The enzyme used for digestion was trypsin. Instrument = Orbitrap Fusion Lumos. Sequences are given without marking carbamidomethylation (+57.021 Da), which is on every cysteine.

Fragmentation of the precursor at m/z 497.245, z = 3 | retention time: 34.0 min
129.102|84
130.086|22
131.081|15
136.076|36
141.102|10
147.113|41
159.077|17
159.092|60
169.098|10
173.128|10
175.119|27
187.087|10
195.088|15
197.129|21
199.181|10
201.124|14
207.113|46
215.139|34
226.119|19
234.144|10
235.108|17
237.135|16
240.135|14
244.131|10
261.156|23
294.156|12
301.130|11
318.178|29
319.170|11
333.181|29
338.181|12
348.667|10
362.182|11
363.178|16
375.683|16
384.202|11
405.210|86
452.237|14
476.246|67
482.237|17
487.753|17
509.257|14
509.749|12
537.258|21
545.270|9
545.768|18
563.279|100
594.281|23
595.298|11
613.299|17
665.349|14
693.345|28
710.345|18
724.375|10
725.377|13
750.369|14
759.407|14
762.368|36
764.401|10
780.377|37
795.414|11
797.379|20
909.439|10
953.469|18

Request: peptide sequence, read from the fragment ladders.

Converting the precursor at m/z 497.245 (3+) to neutral mass gives 1488.713 Da.

Reading from the C-terminal end, the y series starts at water plus a proton (19.018):
y1 147.113: +128.095 = K
y2 261.156: +114.043 = N
y3 318.178: +57.022 = G
y4 405.210: +87.032 = S
y5 476.246: +71.036 = A
y6 563.279: +87.033 = S
y7 710.345: +147.066 = F
y8 797.379: +87.034 = S
y(n) 953.469: +156.090 = perhaps R, or G + V (order unknown)
How far from the last y ion to MH+? 536.25 = a stretch that the mass alone does not identify

b ladder (N-terminus first), start = proton (1.007):
b(n) 301.130: +300.123 = perhaps H + Y, or N + W (order unknown)
b(n) 537.258: +236.128 = perhaps H + V (order unknown)
b(n) 594.281: +57.023 = G
b(n) 693.345: +99.064 = V
b(n) 780.377: +87.032 = S

Putting the steps together: (300.123 Da)(236.128 Da)GVSFSASGNK. This is not a full sequence.

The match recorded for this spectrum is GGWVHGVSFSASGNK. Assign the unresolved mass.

- GGW: calculated 300.122, observed 300.123
- VH: calculated 236.127, observed 236.128
The whole peptide comes to 1488.711 Da, against 1488.713 measured.

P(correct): 0.99
Labelled peaks:
| m/z | ion |
|---|---|
| 147.113 | y1 |
| 261.156 | y2 |
| 131.081 | y2^2+ |
| 318.178 | y3 |
| 405.210 | y4 |
| 476.246 | y5 |
| 563.279 | y6 |
| 710.345 | y7 |
| 797.379 | y8 |
| 953.469 | y10 |
| 545.768 | y11^2+ |
| 595.298 | y12^2+ |
| 301.130 | b3 |
| 537.258 | b5 |
| 594.281 | b6 |
| 693.345 | b7 |
| 780.377 | b8 |
| 129.102 | y1-H2O |
| 130.086 | y1-NH3 |
| 244.131 | y2-NH3 |
| 545.270 | y6-H2O |
| 762.368 | b8-H2O |
| 909.439 | b9-H2O |
| 665.349 | a7 |
| 159.077 | int SA |
| 195.088 | int HG |
| 207.113 | int SF-CO |
| 235.108 | int SF |
| 237.135 | int VH |
| 294.156 | int VHG |
| 159.092 | immonium W |